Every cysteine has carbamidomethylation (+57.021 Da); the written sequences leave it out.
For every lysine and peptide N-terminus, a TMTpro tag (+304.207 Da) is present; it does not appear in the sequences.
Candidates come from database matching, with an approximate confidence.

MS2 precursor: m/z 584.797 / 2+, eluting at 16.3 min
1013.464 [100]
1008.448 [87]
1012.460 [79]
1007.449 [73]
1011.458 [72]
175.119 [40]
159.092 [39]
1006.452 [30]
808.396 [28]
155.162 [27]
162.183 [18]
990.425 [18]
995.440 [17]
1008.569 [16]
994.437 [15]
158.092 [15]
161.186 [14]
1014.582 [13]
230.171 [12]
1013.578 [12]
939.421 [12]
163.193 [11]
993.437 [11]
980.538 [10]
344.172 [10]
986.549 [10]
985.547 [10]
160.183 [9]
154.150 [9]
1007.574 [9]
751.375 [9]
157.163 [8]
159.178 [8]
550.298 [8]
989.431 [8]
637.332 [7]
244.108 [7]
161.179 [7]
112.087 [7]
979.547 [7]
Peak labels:
175.119: y1+ +R
550.298: b3+ +GGM
637.332: b4+ +S
751.375: b6+ +GG
808.396: b7+ +G
158.092: y1-NH3+
344.172: y2-NH3+
112.087: R-NH3 immonium
159.092: W immonium
What it could be: {"GGMSGGGWR": "99%"}
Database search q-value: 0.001
Source protein: Heterogeneous nuclear ribonucleoprotein H3 (HNRNPH3, P31942)
Protein positions: 335-343
Peptide ends: one end was not made by the enzyme
Order not shown by the fragments: G1-M3

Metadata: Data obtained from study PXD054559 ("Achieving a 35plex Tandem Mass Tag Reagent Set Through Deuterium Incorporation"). Biological source: Homo sapiens. The sample: material: cells. The protease here was trypsin. Fragmentation technique: HCD.